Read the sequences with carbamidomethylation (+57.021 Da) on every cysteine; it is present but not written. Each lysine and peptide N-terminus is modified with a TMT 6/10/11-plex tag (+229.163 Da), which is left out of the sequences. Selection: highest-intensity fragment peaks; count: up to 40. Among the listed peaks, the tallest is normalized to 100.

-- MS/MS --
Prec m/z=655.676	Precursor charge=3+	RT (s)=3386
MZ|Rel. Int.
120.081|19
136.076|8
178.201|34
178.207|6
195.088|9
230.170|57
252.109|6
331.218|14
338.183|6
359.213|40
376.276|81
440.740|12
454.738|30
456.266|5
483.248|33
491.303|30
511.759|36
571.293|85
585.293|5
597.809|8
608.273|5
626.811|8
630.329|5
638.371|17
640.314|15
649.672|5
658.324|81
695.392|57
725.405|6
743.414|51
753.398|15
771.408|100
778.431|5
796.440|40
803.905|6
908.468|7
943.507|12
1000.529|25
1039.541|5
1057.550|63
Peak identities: {"y1": 376.28, "y2": 491.30, "y3": 638.37, "y4": 695.39, "y5": 796.44, "y6": 943.51, "y7": 1000.53, "y8": 1057.55, "y9++": 597.81, "y13++": 803.91, "b1": 359.21, "b2": 456.27, "b3": 571.29, "b4": 658.32, "b5": 771.41, "b6": 908.47, "b6++": 454.74, "b7++": 483.25, "b8++": 511.76, "b9++": 585.29, "y5-H2O": 778.43, "y8-H2O": 1039.54, "b4-H2O": 640.31, "b5-H2O": 753.40, "b10-H2O++": 626.81, "a1": 331.22, "a4": 630.33, "a5": 743.41, "precursor-H2O+++": 649.67, "internal HG": 195.09, "internal HGG": 252.11, "internal SLH": 338.18, "imm(F)": 120.08, "intact tag": 230.17}
Proposed sequence: EPN(+0.98)SLHGGFTGFDK
Match confidence: almost certain
Other possibilities: none close
Chemical formula: C83[13C]8H135N19[15N]2O27; Monoisotopic mass: 1964.0045 Da; Share of listed intensity explained: 93%; Bond coverage: 13 of 13; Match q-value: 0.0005; Source protein: Galactose mutarotase (Galm, Q8K157); Protein's organism: Mus musculus; Precursor neutral mass: 1964.006 Da

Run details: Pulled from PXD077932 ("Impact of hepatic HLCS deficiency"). Species: Mus musculus. Conditions of this sample: run type: fraction series; material: liver; genotype: Hlcs floxed; time: 24 h fasted; tmt mix: eGFP-injected control and iCre-injected Hlcs liver knockout; fraction: 13. Protease used: trypsin. The instrument in this experiment was Orbitrap Fusion Lumos; ions were fragmented by HCD.